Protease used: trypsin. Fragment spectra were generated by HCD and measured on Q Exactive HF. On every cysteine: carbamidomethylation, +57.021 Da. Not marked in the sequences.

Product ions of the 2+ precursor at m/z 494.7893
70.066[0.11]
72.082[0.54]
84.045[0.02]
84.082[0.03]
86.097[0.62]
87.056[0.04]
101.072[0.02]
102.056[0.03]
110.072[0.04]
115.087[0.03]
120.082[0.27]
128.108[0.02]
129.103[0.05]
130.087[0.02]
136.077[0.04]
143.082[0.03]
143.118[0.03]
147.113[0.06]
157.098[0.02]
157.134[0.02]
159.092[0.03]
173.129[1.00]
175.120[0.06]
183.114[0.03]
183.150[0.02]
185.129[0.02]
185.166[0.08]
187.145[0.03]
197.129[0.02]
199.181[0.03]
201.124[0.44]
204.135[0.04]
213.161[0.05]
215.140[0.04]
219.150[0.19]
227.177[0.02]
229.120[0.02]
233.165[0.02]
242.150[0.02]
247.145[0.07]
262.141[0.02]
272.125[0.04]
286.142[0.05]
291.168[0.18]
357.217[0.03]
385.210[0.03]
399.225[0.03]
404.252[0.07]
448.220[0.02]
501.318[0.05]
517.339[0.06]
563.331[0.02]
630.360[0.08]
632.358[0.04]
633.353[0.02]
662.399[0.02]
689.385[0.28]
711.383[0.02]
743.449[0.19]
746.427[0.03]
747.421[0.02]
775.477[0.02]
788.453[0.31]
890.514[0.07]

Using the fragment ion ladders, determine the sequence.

Precursor m/z = 494.7893, charge = 2+, neutral mass = 987.564 Da.

y series, reading in from the C-terminus, initial value water plus a proton (19.018):
y1 147.113: +128.095 = K
y2 204.135: +57.022 = G
y3 291.168: +87.033 = S
y4 404.252: +113.084 = L/I
y5 517.339: +113.087 = L/I
y6 632.358: +115.019 = D
y7 689.385: +57.027 = G
y8 788.453: +99.068 = V
What is left from the last y ion to MH+: 200.12 = possibly L/I + S, or T + V (order not shown)

The b series goes from the N-terminus, and its starting value is a proton (1.007):
b2 201.124: +200.117 = possibly L/I + S, or T + V (order not shown)
b? 357.217: +156.093 = possibly R, or G + V (order not shown)

What the steps support is (200.117 Da)VGDLLSGK; they leave the rest open. I and L are not distinguished.

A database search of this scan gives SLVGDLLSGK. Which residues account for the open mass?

SL accounts for the 200.117 gap (calc. 200.116).
Whole peptide: calculated 987.560 Da, measured 987.564.

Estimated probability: 99%
Labelled peaks:
72.08 imm(V)
84.08 imm(K-17)
86.10 imm(L/I)
129.10 y1-18
130.09 y1-17
147.11 y1
157.10 int VG
173.13 a2
183.11 b2-18
185.17 int LV-28
199.18 int LL-28
201.12 b2
204.14 y2
213.16 int LV
227.18 int LL
229.12 int DL
272.13 int VGD
286.14 int GDL
291.17 y3
357.22 b4
385.21 int LVGD
399.23 int GDLL
404.25 y4
517.34 y5
632.36 y6
689.39 y7
788.45 y8